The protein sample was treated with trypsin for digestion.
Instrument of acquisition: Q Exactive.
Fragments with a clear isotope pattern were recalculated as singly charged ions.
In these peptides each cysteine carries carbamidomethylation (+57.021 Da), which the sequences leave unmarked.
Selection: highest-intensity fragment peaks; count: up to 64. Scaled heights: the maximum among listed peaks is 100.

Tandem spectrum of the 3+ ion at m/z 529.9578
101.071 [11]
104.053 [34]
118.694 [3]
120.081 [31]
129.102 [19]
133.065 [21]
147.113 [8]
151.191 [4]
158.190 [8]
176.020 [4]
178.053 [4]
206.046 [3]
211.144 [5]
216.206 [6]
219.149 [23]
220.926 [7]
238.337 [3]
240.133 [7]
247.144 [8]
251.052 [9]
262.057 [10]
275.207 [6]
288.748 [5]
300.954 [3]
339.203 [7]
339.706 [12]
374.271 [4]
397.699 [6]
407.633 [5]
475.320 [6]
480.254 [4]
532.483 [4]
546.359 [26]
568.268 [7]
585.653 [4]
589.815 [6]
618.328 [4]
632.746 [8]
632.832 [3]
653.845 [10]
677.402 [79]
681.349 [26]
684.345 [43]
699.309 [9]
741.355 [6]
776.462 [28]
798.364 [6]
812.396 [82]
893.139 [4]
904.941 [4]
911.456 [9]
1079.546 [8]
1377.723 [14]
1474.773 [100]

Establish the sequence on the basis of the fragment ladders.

Since the precursor at m/z 529.9578 has charge 3+, its neutral mass is 1586.852 Da.

Take water plus a proton (19.018) as the start and read the y series from the C-terminus:
y1 147.113: +128.095 = K
y2 275.207: +128.094 = K
y3 374.271: +99.064 = V
y4 475.320: +101.049 = T
y5 546.359: +71.039 = A
y6 677.402: +131.043 = M
y7 776.462: +99.060 = V
y 1079.546: +303.084 = a gap of unknown composition
y 1377.723: +298.177 = a gap of unknown composition
y 1474.773: +97.050 = P
From the final y ion to the full peptide (MH+): 113.09 = L/I

Stepping through the b ions from the N-terminus, beginning from a proton (1.007):
b2 211.144: +210.137 = a gap, perhaps L/I + P
b 681.349: +470.205 = a gap of unknown composition
b 812.396: +131.047 = M
b 911.456: +99.060 = V

Between the cleavages of b 681.349 and y 1079.546, by the precursor mass: 172.03 = a gap, perhaps D + G

Together the steps give LP<298.177><172.03>MVMATVKK, with each open stretch written as its mass. Read L as L or I.

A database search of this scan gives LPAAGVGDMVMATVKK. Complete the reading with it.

AAGV accounts for the 298.177 gap (calc. 298.164).
GD accounts for the 172.03 gap (calc. 172.048).
Calculated mass 1586.852 Da; observed 1586.852 Da.

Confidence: 0.99
Matched peaks: immonium M at 104.053 | y1-H2O+ at 129.102 | y1+ at 147.113 | b2+ at 211.144 | int. PAA at 240.133 | y2+ at 275.207 | y6++ at 339.203 | y3+ at 374.271 | y4+ at 475.320 | y5+ at 546.359 | y11++ at 589.815 | y12++ at 618.328 | y13++ at 653.845 | y6+ at 677.402 | b8+ at 681.349 | y7+ at 776.462 | b9+ at 812.396 | b10+ at 911.456 | y10+ at 1079.546 | y14+ at 1377.723 | y15+ at 1474.773